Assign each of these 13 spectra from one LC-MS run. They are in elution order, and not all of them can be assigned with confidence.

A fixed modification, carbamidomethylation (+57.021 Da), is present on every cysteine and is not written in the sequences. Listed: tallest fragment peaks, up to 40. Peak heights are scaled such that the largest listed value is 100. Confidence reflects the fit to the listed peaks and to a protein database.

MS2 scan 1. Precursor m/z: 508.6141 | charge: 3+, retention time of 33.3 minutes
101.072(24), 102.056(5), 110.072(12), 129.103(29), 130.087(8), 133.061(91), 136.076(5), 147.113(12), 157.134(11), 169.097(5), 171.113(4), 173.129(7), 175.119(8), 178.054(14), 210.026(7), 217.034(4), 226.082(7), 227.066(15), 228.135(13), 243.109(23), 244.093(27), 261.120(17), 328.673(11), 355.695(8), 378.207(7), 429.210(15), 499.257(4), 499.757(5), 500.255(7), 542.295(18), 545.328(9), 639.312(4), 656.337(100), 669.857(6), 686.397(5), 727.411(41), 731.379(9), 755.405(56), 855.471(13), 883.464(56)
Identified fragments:
101.072	immonium Q
110.072	immonium H
129.103	y1-H2O
130.087	y1-NH3
147.113	y1
157.134	a2
545.328	y5
669.857	y12²⁺
First choice: ALKDGLDQHPSITK picked at isotope +1
Estimated confidence: 0.60
Other contenders: n/a

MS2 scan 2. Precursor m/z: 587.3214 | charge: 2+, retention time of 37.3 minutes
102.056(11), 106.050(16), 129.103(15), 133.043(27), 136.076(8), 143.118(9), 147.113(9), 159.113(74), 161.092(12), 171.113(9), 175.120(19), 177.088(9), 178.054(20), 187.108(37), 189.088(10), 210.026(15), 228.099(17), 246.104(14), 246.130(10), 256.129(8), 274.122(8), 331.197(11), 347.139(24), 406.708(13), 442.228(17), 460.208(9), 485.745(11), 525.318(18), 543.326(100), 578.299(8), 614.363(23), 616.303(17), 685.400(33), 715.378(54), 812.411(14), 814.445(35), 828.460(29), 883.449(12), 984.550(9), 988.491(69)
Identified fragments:
102.056	immonium E
161.092	a2
175.120	y1
189.088	b2
228.099	b3-H2O
256.129	int PGT
525.318	y5-H2O
543.326	y5
614.363	y6
685.400	y7
814.445	y8
984.550	y10
First choice: TSGIEAAPGTIR picked at isotope +1
Estimated confidence: 0.99
Other contenders: n/a
Molecular formula: C49H85N15O18; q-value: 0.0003; Protein: Nucleoside diphosphate kinase (ndk, A0ABT6TGQ2)

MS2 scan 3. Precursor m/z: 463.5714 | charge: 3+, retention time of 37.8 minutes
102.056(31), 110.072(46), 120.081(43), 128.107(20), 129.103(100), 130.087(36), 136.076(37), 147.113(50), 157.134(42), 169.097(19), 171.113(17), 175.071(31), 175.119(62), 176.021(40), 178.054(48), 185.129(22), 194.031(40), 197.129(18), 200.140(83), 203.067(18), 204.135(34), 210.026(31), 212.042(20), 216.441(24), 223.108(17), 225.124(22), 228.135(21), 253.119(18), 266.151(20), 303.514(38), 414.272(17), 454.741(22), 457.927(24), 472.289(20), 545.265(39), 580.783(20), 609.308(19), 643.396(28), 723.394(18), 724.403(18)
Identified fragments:
129.103	y1-H2O
130.087	y1-NH3
147.113	y1
200.140	a2
228.135	b2
545.265	y10²⁺
580.783	y11²⁺
First choice: NIAPDMALKDGDK picked at isotope +1
Estimated confidence: 0.75
Other contenders: n/a

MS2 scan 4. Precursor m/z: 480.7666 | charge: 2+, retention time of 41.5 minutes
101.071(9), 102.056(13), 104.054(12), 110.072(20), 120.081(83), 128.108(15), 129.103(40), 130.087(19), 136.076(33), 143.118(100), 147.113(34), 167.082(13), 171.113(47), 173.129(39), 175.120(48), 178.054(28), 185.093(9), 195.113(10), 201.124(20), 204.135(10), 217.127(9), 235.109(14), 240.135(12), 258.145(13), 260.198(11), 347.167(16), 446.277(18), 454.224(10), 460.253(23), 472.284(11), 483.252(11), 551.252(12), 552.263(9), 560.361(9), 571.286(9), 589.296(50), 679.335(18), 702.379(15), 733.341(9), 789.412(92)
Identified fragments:
102.056	immonium E
143.118	a2
171.113	b2
173.129	int SI-CO
175.120	y1
201.124	int SI
240.135	b3-H2O
258.145	b3
347.167	y3
460.253	y4
571.286	y5-H2O
589.296	y5
702.379	y6
789.412	y7
First choice: AVSIELGDR picked at isotope +1
Estimated confidence: 0.99
Other contenders: n/a
Molecular formula: C40H70N12O15; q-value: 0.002; Protein: UDP-N-acetylmuramate--L-alanine ligase (murC, A0ABT6TDF5)

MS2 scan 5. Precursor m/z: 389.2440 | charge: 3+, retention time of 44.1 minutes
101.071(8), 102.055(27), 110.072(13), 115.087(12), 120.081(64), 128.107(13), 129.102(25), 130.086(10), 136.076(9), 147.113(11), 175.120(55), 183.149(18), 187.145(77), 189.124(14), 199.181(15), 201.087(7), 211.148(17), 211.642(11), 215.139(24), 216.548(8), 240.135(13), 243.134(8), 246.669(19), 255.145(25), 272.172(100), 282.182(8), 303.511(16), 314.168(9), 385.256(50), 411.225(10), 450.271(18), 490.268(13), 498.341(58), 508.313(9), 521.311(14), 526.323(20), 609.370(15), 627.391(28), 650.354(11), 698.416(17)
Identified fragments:
101.071	a1
102.055	immonium E
175.120	y1
201.087	int AE
215.139	int EL-CO
240.135	b2-NH3
243.134	int EL
255.145	y2-NH3
272.172	y2
282.182	int PIA
385.256	y3
411.225	int PIAE
450.271	b4-NH3
498.341	y4
521.311	b5-NH3
609.370	y5-H2O
627.391	y5
650.354	b6-NH3
698.416	y6
First choice: QKPIAELLPR picked at isotope +1
Estimated confidence: 0.98
Other contenders: n/a
Molecular formula: C53H93N15O14; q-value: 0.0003; Protein: Aldo/keto reductase (KB449_23065, A0ABT6TM01)

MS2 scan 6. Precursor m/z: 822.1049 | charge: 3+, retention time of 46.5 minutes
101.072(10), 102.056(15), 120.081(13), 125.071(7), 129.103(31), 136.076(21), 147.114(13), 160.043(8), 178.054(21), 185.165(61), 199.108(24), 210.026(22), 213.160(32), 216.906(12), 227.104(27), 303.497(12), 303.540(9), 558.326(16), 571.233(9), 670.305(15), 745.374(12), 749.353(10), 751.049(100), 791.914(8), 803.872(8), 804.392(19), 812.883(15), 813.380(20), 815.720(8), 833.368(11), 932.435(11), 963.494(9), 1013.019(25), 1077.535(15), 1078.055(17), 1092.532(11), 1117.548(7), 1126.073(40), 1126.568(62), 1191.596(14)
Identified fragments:
101.072	immonium Q
102.056	immonium E
129.103	y1-H2O
136.076	immonium Y
147.114	y1
185.165	a2
199.108	int PE-CO
213.160	b2
227.104	int PE
558.326	y6
571.233	int PEGSAE
751.049	y21³⁺
963.494	y9
1013.019	y19²⁺
1077.535	y20²⁺
1092.532	y10
1117.548	y21-NH3²⁺
1126.073	y21²⁺
1126.568	b11-H2O
1191.596	y11
First choice: IVPEGSAEVYVKVEYQNPGASVK picked at isotope +1
Estimated confidence: 0.90
Other contenders: n/a
Molecular formula: C111H175N27O36; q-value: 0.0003; Protein: Cysteine synthase (cysK, A0ABT6TR73)

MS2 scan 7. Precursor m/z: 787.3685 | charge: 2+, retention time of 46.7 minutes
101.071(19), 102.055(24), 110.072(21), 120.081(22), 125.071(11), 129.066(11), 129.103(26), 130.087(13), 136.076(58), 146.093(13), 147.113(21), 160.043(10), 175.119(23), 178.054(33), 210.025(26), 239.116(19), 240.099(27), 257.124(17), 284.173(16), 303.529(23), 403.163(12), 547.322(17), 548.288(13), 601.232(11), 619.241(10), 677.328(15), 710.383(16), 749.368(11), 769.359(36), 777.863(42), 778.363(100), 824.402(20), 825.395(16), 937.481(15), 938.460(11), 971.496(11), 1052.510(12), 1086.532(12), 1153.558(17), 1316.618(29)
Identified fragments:
101.071	a1
102.055	immonium E
110.072	immonium H
120.081	immonium F
129.103	y1-H2O
130.087	y1-NH3
136.076	immonium Y
147.113	y1
239.116	b2-H2O
240.099	b2-NH3
257.124	b2
284.173	y2
403.163	b3-NH3
548.288	y4
619.241	b5-NH3
677.328	y5
777.863	precursor-H2O²⁺
778.363	precursor-NH3²⁺
824.402	y6
937.481	y7
1052.510	y8
1153.558	y9
1316.618	y10
First choice: QQYTDLFEYTHK picked at isotope +1
Estimated confidence: 0.90
Other contenders: n/a
Molecular formula: C72H101N17O23; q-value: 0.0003; Protein: Extracellular solute-binding protein (KB449_16175, A0ABT6TIH9)

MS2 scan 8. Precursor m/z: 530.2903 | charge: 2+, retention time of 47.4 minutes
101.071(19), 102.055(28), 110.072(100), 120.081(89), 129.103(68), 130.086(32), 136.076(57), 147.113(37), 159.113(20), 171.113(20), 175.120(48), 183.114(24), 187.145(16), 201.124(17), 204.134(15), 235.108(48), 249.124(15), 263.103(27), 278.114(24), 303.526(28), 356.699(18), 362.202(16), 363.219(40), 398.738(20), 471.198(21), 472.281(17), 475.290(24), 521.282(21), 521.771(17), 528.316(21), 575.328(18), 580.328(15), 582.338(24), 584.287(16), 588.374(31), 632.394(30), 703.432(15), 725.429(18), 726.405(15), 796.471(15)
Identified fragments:
110.072	immonium H
120.081	immonium F
129.103	y1-H2O
130.086	y1-NH3
147.113	y1
183.114	int LS-H2O
201.124	int LS
204.134	y2
235.108	a2
263.103	b2
362.202	y4
363.219	y7²⁺
398.738	y8²⁺
471.198	b4
472.281	y9²⁺
475.290	y5
521.282	precursor-NH3²⁺
584.287	b5
588.374	y6
725.429	y7
796.471	y8
First choice: DFAHILSAGK picked at isotope +1
Estimated confidence: 0.99
Other contenders: n/a
Molecular formula: C48H75N13O14; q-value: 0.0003; Protein: Pseudouridine-5'-phosphate glycosidase (psuG, A0ABT6TQY6)

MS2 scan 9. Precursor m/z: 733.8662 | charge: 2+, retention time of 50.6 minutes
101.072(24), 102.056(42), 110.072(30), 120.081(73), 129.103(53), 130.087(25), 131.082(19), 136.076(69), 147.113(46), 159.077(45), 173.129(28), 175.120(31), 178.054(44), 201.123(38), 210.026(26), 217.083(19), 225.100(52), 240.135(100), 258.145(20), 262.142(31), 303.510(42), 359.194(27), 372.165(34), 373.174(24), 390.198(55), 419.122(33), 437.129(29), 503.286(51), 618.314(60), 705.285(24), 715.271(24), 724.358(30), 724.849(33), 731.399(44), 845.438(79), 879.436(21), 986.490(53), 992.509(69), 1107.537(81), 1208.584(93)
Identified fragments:
101.072	immonium Q
120.081	immonium F
129.103	y1-H2O
130.087	y1-NH3
131.082	a2
147.113	y1
159.077	b2
173.129	int VT-CO
201.123	int VT
217.083	int TD
240.135	b3-H2O
258.145	b3
262.142	y2
359.194	b4
373.174	y3-NH3
390.198	y3
503.286	y4
618.314	y5
724.358	precursor-H2O²⁺
724.849	precursor-NH3²⁺
731.399	y6
845.438	y7
992.509	y8
1107.537	y9
1208.584	y10
First choice: ASVTDFNLDIQDK picked at isotope +1
Estimated confidence: 0.99
Other contenders: n/a
Molecular formula: C63H100N16O24; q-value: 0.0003; Protein: Multiple sugar transport system ATP-binding protein (DFP98_13680, A0A3D9I7B0)

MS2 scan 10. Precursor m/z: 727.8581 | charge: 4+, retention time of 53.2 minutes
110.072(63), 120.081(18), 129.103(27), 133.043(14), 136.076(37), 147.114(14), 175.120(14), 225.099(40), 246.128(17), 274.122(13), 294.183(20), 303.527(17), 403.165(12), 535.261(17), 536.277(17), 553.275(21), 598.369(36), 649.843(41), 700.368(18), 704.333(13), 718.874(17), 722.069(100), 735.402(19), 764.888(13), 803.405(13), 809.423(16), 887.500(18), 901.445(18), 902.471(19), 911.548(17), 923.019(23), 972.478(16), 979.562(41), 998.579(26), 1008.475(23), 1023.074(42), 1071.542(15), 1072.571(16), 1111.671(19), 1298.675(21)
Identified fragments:
110.072	immonium H
120.081	immonium F
129.103	y1-H2O
133.043	immonium C(cam)
147.114	y1
294.183	y2
403.165	int CLE
535.261	b5-H2O
553.275	b5
649.843	y12²⁺
700.368	y13²⁺
704.333	y6
764.888	y14²⁺
803.405	y7
901.445	y16²⁺
902.471	y8
1008.475	b10
1298.675	y12
First choice: TNHSIPDSVGVCLETPE[Methyl]GVVVHTGDFK
Estimated confidence: 0.30
Other contenders: n/a

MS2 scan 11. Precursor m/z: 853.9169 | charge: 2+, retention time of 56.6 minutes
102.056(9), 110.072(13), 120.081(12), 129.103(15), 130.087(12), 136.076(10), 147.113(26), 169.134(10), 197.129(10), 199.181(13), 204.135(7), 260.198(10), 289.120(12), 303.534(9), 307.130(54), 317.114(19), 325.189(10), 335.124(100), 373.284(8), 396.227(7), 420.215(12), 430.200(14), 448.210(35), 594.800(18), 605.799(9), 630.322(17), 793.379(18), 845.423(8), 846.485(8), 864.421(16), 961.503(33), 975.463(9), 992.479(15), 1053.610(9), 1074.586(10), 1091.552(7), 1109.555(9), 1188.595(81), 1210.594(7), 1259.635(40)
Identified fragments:
102.056	immonium E
129.103	y1-H2O
130.087	y1-NH3
136.076	immonium Y
147.113	y1
169.134	int PV-CO
197.129	int PV
307.130	a2
317.114	b2-H2O
325.189	int PVQ
335.124	b2
396.227	int APVQ
420.215	a3
430.200	b3-H2O
448.210	b3
594.800	y11²⁺
630.322	y12²⁺
793.379	y7
864.421	y8
975.463	y9-NH3
992.479	y9
1091.552	y10
1188.595	y11
1259.635	y12
First choice: [Acetyl]-EYIAPVQAGIEESMK
Estimated confidence: 0.60
Other contenders: n/a

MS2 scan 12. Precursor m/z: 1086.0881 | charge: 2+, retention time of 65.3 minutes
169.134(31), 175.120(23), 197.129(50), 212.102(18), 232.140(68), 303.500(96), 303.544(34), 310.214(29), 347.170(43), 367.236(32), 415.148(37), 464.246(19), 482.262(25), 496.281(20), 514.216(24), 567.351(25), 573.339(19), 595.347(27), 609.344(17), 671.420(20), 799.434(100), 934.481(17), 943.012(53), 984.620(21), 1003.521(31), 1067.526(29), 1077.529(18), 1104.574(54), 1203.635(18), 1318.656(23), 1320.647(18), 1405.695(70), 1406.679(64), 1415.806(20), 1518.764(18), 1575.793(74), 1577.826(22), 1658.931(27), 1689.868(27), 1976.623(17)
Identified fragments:
169.134	int VP-CO
175.120	y1
197.129	int VP
232.140	y2
310.214	int PVI
347.170	y3
367.236	int PVIG
464.246	b5-H2O
482.262	b5
567.351	a6
573.339	y5
595.347	b6
799.434	y7
934.481	y18-NH3²⁺
943.012	y18²⁺
1003.521	y9
1104.574	y10
1203.635	y11
1318.656	y12
1405.695	y13
1518.764	y14
1575.793	y15
First choice: EGVPVIGISDVTGFPEILDGR picked at isotope +1
Estimated confidence: 0.99
Other contenders: n/a
Molecular formula: C97H156N24O32; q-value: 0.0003; Protein: Bifunctional purine biosynthesis protein PurH (purH, A0ABT6TPG8)

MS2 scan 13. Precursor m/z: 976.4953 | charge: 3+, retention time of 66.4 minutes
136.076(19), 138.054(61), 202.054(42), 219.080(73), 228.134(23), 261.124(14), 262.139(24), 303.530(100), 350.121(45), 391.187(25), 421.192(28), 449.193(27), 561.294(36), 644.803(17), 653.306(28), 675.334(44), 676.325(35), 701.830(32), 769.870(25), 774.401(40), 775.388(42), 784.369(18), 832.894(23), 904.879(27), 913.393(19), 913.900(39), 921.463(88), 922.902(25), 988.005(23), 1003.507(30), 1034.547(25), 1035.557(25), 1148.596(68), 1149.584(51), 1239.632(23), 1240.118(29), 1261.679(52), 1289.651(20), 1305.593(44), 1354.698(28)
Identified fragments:
136.076	immonium Y
219.080	b2
228.134	int LN
261.124	int PY
262.139	y2
350.121	b3
391.187	y3
421.192	a4
449.193	b4
561.294	y5
653.306	b11²⁺
675.334	y6
676.325	b6
701.830	b12²⁺
774.401	y7
775.388	b7-CH4SO
832.894	b14²⁺
921.463	y8
1034.547	y9
1035.557	y9 13C
1148.596	y10
1261.679	y11
1305.593	b11
First choice: AM[Oxidation]MVLNYLHTDPYVINLFVNGIEDK picked at isotope +2
Estimated confidence: 0.90
Other contenders: AM[Oxidation]MVLNYLHTDPYVIN[Deamidated]LFVNGIEDK picked at isotope +1 (prob. 0.05)
Deamidation and a 13C precursor both add about 1 Da.
Molecular formula: C133H205N31O39S2; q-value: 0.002; Protein: ABC transporter substrate-binding protein (KB449_19570, A0ABT6TMN1)

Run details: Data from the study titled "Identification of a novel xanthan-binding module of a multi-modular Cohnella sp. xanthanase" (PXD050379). The sample analysed here came from Cohnella sp. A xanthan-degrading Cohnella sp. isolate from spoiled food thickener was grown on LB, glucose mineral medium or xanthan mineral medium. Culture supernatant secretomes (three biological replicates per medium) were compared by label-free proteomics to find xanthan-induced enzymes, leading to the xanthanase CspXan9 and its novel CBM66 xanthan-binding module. Sample details: strain: 56 VKM B-36720; genome: JAZDQE000000000; material: culture supernatant (secretome); extract: in-gel tryptic digest. The protease here was trypsin. Fragmentation by HCD; spectra measured on Q Exactive HF.